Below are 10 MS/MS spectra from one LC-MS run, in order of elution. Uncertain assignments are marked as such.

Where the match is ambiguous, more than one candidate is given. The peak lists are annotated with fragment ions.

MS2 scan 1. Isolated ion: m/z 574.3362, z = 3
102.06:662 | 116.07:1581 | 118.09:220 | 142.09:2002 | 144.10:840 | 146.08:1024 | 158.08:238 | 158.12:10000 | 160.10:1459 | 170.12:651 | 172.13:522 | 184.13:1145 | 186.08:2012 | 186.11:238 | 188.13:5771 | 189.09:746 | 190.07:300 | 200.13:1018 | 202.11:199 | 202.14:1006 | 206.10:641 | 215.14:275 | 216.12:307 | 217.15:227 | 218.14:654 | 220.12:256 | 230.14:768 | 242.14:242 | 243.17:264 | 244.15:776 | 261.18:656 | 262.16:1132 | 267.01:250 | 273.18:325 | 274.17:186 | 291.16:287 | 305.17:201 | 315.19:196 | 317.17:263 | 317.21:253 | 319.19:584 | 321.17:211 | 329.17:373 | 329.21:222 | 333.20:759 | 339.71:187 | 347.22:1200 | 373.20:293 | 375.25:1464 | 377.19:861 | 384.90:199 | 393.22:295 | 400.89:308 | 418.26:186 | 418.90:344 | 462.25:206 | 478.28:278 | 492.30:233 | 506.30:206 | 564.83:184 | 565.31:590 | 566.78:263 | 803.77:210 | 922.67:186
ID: no confident match

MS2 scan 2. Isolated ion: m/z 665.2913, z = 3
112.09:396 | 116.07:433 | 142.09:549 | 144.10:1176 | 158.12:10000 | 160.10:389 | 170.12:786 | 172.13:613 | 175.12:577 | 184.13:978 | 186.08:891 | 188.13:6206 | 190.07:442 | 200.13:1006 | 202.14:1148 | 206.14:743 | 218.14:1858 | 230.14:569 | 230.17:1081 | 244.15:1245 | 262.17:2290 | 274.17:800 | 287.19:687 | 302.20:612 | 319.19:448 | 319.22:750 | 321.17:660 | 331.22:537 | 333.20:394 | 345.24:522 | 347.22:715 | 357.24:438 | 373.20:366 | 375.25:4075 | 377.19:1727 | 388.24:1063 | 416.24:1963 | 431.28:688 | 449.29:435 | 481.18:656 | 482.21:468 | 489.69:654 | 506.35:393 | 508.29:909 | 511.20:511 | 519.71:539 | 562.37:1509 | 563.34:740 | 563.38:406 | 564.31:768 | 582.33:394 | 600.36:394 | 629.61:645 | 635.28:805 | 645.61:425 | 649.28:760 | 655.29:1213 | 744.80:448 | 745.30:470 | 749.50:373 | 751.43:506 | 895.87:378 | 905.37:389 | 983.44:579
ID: not identified

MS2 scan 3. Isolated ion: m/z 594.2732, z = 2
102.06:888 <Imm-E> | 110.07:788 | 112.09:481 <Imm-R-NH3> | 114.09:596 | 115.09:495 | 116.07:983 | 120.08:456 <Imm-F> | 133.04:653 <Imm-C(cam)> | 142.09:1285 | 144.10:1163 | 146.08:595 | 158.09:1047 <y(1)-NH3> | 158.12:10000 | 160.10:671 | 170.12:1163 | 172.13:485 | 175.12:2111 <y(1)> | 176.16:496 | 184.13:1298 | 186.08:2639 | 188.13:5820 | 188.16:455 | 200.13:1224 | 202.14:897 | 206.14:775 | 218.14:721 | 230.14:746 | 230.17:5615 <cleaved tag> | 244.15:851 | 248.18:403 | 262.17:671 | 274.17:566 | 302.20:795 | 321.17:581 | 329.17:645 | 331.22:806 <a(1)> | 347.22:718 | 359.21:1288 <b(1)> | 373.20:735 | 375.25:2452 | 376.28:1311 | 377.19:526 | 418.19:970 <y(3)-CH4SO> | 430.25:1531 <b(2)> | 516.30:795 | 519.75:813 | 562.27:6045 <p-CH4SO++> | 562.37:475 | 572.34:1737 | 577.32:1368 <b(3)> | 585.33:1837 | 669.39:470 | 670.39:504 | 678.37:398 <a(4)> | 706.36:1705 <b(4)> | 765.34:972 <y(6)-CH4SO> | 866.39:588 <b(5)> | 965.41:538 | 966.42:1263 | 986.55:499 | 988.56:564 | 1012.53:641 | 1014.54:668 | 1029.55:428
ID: [+229.1629]-EAFEC[+57.0215]M[+15.9949]R, 85%
Mods: a TMT 6/10/11-plex tag on the N-terminus, carbamidomethylation on C5 and oxidation on M6 | Backbone bonds with an ion: 6 of 6 | Taxon: Mus musculus | Order not fixed by the main ion series: none

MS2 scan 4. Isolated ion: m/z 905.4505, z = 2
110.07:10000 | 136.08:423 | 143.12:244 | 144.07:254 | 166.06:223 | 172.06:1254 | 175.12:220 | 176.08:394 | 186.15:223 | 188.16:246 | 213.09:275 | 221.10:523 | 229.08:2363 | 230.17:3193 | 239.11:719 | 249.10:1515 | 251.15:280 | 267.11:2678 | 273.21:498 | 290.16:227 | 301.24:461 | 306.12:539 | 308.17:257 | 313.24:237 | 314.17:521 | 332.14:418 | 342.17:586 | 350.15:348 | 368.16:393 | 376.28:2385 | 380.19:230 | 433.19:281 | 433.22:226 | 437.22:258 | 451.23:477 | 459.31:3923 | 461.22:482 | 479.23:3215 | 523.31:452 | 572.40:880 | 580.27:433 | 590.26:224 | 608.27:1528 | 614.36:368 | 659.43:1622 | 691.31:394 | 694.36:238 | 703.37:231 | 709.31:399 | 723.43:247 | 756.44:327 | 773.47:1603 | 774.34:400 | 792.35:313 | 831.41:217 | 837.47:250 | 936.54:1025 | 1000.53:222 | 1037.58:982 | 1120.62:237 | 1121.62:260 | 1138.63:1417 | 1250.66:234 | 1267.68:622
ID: unknown

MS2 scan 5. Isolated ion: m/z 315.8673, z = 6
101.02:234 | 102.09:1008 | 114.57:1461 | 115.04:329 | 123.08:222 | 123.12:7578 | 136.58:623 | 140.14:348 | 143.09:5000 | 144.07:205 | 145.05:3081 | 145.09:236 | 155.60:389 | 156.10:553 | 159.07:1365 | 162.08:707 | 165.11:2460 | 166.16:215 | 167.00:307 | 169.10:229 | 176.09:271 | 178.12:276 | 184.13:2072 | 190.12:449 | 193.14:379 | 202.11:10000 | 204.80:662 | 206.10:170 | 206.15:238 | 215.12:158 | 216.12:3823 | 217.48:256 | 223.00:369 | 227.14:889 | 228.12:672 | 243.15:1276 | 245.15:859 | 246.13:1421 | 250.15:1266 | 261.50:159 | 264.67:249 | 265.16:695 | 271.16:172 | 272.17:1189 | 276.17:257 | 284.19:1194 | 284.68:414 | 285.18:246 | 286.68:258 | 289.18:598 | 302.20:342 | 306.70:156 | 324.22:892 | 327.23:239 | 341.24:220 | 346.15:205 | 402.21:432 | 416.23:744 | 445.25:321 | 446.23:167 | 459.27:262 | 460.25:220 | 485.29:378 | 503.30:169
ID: no peptide assigned

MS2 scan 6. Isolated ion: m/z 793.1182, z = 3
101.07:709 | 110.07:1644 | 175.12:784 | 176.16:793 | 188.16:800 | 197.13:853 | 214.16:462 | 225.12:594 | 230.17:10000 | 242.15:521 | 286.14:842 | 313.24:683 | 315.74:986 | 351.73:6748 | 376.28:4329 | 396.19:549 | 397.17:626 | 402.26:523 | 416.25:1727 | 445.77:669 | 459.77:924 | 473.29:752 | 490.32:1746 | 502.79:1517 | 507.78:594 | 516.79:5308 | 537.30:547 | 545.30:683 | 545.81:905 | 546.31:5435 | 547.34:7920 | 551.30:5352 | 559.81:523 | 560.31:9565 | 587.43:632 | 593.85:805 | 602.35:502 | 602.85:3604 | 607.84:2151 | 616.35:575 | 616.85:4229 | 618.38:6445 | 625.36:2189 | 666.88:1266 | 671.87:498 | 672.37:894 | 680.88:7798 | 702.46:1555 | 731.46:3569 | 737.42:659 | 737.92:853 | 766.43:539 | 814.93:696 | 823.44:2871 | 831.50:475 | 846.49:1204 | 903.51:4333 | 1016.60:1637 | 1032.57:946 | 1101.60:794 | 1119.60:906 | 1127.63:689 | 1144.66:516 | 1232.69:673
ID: unknown

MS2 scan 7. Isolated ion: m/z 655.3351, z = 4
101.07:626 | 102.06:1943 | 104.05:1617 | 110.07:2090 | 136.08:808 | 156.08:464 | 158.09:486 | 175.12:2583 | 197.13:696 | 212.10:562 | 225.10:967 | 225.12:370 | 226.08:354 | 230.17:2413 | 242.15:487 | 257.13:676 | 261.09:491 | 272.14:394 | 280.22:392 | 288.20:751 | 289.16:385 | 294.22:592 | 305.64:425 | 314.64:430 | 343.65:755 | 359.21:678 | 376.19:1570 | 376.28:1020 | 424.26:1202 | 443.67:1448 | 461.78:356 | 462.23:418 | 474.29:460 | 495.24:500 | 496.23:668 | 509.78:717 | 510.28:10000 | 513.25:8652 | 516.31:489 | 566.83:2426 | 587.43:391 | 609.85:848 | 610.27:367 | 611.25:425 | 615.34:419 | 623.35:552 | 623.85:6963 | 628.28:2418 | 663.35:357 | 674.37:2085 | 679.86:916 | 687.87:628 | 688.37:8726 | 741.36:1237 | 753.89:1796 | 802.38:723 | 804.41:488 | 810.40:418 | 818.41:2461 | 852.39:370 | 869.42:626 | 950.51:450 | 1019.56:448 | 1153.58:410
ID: unknown

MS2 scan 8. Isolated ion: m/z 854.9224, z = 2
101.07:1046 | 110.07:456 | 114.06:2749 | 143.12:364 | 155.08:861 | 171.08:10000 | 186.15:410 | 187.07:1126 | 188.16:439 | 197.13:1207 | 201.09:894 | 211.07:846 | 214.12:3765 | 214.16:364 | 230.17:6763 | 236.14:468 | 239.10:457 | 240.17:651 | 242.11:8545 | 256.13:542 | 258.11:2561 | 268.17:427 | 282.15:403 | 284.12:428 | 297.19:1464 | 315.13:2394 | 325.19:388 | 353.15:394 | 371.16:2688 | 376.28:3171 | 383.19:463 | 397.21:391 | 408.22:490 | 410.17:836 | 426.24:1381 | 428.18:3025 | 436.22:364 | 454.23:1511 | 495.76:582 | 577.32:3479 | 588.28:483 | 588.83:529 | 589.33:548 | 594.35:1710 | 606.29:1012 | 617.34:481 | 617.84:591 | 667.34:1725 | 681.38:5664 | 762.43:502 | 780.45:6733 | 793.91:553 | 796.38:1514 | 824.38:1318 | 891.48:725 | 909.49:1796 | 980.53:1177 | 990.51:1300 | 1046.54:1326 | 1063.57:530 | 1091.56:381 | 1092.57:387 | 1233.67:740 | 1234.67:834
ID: not identified

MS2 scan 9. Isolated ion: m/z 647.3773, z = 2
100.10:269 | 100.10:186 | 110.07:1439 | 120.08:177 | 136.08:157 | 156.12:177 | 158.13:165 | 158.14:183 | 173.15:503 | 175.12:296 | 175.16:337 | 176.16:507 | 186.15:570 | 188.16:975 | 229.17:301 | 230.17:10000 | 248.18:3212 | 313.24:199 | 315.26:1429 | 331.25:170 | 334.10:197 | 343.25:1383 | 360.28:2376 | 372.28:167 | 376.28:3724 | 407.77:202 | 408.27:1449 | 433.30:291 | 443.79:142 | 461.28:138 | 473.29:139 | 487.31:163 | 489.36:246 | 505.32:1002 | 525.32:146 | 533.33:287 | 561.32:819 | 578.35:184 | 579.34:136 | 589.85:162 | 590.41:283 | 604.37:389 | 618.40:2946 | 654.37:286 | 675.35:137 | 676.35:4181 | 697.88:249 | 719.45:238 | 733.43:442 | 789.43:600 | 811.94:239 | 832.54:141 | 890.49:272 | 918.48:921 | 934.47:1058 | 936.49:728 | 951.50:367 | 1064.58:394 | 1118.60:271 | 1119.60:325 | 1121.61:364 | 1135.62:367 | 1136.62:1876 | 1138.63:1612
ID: no reliable match

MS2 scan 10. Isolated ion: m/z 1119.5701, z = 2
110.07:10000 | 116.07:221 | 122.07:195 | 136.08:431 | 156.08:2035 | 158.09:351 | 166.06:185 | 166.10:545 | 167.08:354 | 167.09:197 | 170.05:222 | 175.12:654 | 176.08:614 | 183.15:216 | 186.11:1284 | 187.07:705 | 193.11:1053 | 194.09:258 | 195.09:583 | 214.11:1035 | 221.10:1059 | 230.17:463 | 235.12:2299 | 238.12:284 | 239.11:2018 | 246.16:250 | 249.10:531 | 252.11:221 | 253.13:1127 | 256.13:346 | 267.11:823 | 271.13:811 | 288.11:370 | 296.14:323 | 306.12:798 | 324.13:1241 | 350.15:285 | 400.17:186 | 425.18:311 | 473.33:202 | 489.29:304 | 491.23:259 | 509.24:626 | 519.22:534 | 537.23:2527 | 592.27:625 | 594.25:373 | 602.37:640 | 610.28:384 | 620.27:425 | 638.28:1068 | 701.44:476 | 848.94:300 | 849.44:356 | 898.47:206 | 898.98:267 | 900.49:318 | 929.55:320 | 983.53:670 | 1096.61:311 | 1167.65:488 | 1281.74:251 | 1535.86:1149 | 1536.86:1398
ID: no peptide assigned

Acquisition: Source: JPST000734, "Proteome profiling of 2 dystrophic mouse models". This one is from Mus musculus. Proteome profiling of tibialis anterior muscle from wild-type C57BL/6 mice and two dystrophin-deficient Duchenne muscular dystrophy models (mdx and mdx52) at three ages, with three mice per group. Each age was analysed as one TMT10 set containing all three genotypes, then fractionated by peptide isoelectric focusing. The sample: strain: C57BL/6 background; material: tibialis anterior muscle; health: mixed: healthy and Duchenne muscular dystrophy models; time: 16 weeks of age; multiplexed genotypes: wild type, mdx, mdx52 (3 mice each); fraction: IEF fraction 46. Proteins were proteolysed with trypsin. Instrument: Q Exactive; fragmentation: HCD.